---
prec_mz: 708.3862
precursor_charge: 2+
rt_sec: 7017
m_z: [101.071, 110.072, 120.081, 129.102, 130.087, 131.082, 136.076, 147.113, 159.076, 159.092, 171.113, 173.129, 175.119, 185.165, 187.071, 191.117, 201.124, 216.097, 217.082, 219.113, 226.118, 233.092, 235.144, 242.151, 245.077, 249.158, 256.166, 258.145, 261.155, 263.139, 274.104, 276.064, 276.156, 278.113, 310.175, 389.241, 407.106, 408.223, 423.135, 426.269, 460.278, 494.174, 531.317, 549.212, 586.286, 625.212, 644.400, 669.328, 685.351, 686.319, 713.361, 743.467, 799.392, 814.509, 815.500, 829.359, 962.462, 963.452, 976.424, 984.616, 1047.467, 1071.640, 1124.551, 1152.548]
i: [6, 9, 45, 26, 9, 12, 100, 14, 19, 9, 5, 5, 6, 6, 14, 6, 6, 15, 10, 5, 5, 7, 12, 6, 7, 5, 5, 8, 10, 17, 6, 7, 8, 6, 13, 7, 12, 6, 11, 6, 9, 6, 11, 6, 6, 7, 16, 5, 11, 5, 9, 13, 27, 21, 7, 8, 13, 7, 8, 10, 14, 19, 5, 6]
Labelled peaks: y1-H2O at 129.102 | y1-NH3 at 130.087 | a2 at 131.082 | y1 at 147.113 | b2 at 159.076 | b3 at 216.097 | internal-GLA at 242.151 | internal-LAA at 256.166 | y2-H2O at 258.145 | internal-GES at 274.104 | y2 at 276.156 | y3 at 389.241 | y4 at 460.278 | y5 at 531.317 | y6 at 644.400 | y7 at 743.467 | y8 at 814.509 | y10 at 984.616 | y11 at 1071.640
What it could be:
#1 SAGESGLAVLAAIEK: strong
Modifications: none | Molecular formula: C61H106N16O22 | Calculated monoisotopic mass: 1414.7668 Da | Precursor mass error: -6.3 ppm | Bond coverage: 12 of 14 | Protein: Huntingtin interacting protein 1 (DPMN_011321, A0A9D4N3U3) | Location: 792-806

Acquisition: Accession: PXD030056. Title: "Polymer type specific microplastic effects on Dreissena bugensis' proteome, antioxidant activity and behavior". This sample is of Dreissena rostriformis bugensis origin. The sample: material: digestive gland. Protein cleavage by trypsin. Acquisition instrument: Q Exactive HF-X.